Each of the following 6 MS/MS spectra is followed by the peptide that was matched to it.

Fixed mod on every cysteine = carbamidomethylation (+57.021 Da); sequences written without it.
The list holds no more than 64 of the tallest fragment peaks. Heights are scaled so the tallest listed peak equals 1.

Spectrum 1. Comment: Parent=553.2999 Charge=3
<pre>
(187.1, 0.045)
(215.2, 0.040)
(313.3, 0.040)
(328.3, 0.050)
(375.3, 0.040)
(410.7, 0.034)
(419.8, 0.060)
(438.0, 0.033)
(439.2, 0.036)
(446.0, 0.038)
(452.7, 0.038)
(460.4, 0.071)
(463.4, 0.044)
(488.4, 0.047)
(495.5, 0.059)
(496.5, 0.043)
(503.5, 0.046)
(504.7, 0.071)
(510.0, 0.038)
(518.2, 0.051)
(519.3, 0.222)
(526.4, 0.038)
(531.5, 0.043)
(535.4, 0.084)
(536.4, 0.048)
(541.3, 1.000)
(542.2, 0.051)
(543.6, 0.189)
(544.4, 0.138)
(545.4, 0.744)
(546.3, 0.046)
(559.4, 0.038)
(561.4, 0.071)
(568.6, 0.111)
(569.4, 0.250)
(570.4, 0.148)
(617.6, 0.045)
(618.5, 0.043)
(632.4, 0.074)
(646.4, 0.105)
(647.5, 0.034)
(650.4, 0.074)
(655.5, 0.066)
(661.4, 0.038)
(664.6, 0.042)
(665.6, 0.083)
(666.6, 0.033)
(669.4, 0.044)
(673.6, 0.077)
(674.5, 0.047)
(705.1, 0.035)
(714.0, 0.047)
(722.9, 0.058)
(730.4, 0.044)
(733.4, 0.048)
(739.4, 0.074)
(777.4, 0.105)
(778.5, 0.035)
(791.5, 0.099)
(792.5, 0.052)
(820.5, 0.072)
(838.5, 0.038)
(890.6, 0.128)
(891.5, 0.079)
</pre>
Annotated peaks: 313.3 b3+ | 460.4 y9++ | 519.3 y5+ | 632.4 y6+ | 733.4 y7+ | 739.4 b7+ | 838.5 b8+
Potential peptides:
1. VNVPETVVSTLPSGMK, 0.90
Bond coverage: 6 of 15
Measured neutral mass: 1656.878 Da

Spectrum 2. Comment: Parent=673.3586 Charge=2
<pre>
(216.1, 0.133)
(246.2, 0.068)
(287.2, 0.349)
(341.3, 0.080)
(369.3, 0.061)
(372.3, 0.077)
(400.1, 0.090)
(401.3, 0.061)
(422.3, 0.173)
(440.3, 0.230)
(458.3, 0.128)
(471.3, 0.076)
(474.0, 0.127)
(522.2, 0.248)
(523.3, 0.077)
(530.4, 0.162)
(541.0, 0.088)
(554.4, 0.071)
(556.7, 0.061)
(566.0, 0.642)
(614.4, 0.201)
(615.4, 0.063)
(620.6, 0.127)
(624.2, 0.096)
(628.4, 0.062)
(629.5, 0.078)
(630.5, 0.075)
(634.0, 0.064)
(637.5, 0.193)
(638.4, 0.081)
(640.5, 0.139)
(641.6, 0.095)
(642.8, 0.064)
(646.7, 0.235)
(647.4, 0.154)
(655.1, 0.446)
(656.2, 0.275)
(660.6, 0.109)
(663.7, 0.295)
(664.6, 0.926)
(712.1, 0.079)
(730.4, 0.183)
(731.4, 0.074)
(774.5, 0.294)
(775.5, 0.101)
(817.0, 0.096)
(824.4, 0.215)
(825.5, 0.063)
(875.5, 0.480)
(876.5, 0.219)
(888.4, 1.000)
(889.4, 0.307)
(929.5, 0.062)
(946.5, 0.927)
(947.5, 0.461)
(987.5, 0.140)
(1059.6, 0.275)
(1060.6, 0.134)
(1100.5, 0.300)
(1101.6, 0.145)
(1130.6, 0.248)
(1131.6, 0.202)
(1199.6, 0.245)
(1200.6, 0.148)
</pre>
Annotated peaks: 216.1 b2+ | 246.2 y2+ | 287.2 b3+ | 341.3 y3-H2O+ | 372.3 a4+ | 400.1 b4+ | 471.3 b5+ | 474.0 y8++ | 522.2 y4+ | 523.3 y4+ isotope | 530.4 y9++ | 554.4 b6-H2O+ | 566.0 y10++ | 637.5 y5+ | 638.4 y5+ isotope | 664.6 p-H2O++ | 774.5 y6+ | 775.5 y6+ isotope | 824.4 b8+ | 825.5 b8+ isotope | 875.5 y7+ | 876.5 y7+ isotope | 929.5 y8-NH3+ | 946.5 y8+ | 947.5 y8+ isotope | 987.5 b9+ | 1059.6 y9+ | 1060.6 y9+ isotope | 1100.5 b10+ | 1101.6 b10+ isotope | 1130.6 y10+ | 1131.6 y10+ isotope | 1199.6 b11+ | 1200.6 b11+ isotope
Potential peptides:
1. SQAIATHDYIVK, 0.99
Bond coverage: 10 of 11
Measured neutral mass: 1344.703 Da

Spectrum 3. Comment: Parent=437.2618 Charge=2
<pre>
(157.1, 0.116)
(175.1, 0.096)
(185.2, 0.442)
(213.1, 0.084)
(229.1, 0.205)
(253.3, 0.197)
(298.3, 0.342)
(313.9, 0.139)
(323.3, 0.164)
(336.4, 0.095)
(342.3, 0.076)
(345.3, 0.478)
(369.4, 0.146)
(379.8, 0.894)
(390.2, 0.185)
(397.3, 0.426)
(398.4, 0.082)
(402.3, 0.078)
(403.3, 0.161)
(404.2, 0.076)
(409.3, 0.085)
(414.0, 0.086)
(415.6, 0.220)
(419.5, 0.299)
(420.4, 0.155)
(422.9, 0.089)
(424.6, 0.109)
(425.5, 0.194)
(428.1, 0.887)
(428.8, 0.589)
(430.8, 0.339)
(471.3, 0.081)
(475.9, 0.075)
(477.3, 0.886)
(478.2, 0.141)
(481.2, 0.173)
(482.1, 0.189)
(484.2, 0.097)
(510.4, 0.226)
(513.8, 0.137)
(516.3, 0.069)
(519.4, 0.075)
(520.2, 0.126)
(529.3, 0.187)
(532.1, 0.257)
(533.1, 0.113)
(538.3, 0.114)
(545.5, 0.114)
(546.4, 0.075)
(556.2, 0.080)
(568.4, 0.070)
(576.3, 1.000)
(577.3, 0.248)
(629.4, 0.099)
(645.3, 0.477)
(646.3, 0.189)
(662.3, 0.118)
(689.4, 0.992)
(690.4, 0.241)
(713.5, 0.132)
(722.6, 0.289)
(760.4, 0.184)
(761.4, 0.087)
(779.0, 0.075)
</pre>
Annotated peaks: 157.1 a2+ or y1-H2O+ | 175.1 y1+ | 185.2 b2+ | 298.3 b3+ | 345.3 y6++ | 390.2 y3+ | 397.3 b4+ | 398.4 b4+ isotope | 428.1 p-H2O++ | 477.3 y4+ | 478.2 y4+ isotope | 568.4 b6-NH3+ | 576.3 y5+ | 577.3 y5+ isotope | 689.4 y6+ | 690.4 y6+ isotope | 760.4 y7+ | 761.4 y7+ isotope
Potential peptides:
1. IAIVSTNR, 0.99
Bond coverage: 6 of 7
Measured neutral mass: 872.509 Da

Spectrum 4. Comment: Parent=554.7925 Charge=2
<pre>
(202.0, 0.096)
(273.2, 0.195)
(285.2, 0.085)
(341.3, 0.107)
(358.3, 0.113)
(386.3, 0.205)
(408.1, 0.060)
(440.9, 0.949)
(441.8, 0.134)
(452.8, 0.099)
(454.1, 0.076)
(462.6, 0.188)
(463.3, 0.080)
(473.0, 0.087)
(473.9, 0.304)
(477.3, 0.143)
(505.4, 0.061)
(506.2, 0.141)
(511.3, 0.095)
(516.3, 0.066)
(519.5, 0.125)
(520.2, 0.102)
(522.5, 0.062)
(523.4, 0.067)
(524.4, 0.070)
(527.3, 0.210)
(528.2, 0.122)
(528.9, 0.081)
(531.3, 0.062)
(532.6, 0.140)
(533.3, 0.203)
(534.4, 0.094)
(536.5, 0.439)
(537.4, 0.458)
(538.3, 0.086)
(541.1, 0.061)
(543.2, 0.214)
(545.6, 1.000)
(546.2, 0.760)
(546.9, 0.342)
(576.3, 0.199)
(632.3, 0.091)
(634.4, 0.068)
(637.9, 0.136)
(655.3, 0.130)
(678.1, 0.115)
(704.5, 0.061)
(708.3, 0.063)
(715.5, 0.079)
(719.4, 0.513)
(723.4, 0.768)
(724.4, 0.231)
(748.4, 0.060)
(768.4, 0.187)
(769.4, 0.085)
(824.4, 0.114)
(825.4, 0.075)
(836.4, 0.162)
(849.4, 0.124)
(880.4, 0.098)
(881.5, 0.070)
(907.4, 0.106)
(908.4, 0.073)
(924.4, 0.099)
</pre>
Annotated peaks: 202.0 b2+ | 273.2 b3+ | 358.3 a4+ | 386.3 b4+ | 477.3 y4+ | 511.3 y9++ | 516.3 b5-NH3+ | 533.3 b5+ | 534.4 b5+ isotope | 545.6 p-H2O++ | 576.3 y5+ | 632.3 b6+ | 723.4 y6+ | 724.4 y6+ isotope | 836.4 y7+ | 907.4 y8+ | 908.4 y8+ isotope
Potential peptides:
1. SNAIFVNTSR, 0.99
Bond coverage: 6 of 9
Measured neutral mass: 1107.570 Da

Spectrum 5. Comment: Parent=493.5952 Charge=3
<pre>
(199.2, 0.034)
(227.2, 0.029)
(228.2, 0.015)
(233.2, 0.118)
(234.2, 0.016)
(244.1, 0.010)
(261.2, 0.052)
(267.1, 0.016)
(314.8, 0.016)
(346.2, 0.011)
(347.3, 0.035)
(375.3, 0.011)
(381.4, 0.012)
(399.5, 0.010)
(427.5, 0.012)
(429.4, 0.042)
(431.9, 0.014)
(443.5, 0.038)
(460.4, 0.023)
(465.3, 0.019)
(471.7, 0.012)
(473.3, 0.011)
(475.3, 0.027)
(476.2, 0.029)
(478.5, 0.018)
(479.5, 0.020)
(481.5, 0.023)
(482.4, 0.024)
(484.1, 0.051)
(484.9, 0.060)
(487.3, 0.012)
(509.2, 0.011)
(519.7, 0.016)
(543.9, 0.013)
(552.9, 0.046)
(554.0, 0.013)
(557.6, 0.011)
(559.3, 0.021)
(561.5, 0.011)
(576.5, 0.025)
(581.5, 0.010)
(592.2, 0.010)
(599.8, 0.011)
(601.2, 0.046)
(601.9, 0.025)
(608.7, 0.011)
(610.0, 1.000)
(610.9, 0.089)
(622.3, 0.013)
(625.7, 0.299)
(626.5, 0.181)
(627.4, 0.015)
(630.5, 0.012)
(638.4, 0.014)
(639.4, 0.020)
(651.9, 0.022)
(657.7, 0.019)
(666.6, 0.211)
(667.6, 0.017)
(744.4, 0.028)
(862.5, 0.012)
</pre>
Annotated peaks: 233.2 a2+ | 261.2 b2+ | 347.3 a3+ | 552.9 y9++ | 610.0 y10++ | 666.6 y11++ | 744.4 y6-NH3+
Potential peptides:
1. FLNELTDEELKK, 0.90
Bond coverage: 3 of 11
Measured neutral mass: 1477.764 Da

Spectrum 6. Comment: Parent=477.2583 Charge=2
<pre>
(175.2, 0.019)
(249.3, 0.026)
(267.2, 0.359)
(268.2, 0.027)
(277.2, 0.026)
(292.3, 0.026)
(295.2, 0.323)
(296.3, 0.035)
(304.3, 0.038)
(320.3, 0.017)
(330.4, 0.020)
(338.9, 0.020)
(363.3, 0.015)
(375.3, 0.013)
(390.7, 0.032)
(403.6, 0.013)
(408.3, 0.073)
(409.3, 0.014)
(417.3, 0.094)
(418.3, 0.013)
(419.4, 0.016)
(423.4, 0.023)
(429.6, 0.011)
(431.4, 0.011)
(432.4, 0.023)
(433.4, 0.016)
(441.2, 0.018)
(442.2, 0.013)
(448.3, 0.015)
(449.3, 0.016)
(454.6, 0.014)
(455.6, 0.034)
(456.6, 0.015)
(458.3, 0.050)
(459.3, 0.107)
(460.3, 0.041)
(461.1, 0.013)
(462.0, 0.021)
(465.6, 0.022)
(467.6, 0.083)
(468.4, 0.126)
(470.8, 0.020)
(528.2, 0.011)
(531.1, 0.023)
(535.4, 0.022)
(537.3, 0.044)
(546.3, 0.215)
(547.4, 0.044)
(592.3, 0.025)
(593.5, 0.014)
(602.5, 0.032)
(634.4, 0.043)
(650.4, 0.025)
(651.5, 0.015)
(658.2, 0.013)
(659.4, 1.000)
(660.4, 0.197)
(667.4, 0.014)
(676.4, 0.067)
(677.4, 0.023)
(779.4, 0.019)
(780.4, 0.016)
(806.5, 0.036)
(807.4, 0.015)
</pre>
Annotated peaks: 267.2 a2+ | 277.2 b2-H2O+ | 295.2 b2+ | 304.3 y2+ | 330.4 y5++ | 408.3 b3+ | 409.3 b3+ isotope | 417.3 y3+ | 418.3 y3+ isotope | 468.4 p-H2O++ | 537.3 b4+ | 546.3 y4+ | 547.4 y4+ isotope | 650.4 b5+ | 659.4 y5+ | 660.4 y5+ isotope | 806.5 y6+ | 807.4 y6+ isotope
Potential peptides:
1. FFLELER, 0.99
Bond coverage: 5 of 6
Measured neutral mass: 952.502 Da

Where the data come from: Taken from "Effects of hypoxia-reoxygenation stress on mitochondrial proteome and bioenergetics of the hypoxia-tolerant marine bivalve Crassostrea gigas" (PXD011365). Organism(s): Magallana gigas. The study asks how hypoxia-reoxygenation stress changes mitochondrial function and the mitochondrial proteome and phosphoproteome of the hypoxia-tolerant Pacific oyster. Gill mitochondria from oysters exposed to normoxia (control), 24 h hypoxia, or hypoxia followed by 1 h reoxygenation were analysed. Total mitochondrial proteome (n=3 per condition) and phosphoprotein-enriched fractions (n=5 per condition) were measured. Cleaved with trypsin. Low-resolution MS/MS; allow 0.5 m/z on fragment masses.